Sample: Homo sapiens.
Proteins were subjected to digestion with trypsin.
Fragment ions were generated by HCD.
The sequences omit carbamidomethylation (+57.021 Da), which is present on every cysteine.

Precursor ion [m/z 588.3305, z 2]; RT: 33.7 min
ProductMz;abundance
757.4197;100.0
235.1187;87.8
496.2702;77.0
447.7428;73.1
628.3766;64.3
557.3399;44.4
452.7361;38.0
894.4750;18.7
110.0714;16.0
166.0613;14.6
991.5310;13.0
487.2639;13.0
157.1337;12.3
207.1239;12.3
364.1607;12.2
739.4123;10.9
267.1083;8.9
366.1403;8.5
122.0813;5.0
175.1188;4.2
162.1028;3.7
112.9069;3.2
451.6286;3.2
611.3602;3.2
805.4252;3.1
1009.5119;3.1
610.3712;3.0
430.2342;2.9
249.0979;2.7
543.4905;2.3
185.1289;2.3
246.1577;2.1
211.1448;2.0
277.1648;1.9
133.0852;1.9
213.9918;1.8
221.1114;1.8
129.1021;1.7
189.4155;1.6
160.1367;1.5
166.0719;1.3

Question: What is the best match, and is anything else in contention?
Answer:
1. ALPHQ[+0.9840]APLTAR [0.99]

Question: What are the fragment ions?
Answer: H immonium at 110.0714 | a2 at 157.1337 | y1 at 175.1188 | b2 at 185.1289 | int(PH-CO) at 207.1239 | int(LP) at 211.1448 | int(PH) at 235.1187 | y2 at 246.1577 | int(HQ[+0.9840]) at 267.1083 | int(PHQ[+0.9840]) at 364.1607 | y8^2 at 447.7428 | y9-H2O^2 at 487.2639 | y9^2 at 496.2702 | y5 at 557.3399 | y6-H2O at 610.3712 | y6 at 628.3766 | y7-H2O at 739.4123 | y7 at 757.4197 | y8 at 894.4750 | y9 at 991.5310

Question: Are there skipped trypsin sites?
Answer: None.

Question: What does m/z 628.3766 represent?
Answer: m/z 628.3766 represents y6, namely the last 6 residues (APLTAR), charge 1+.

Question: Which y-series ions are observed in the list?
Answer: y1, y2, y5, y6, y7, y8 and y9.

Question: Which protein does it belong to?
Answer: Ras-like protein family member 12 (RASL12, Q9NYN1), residues 203 to 213.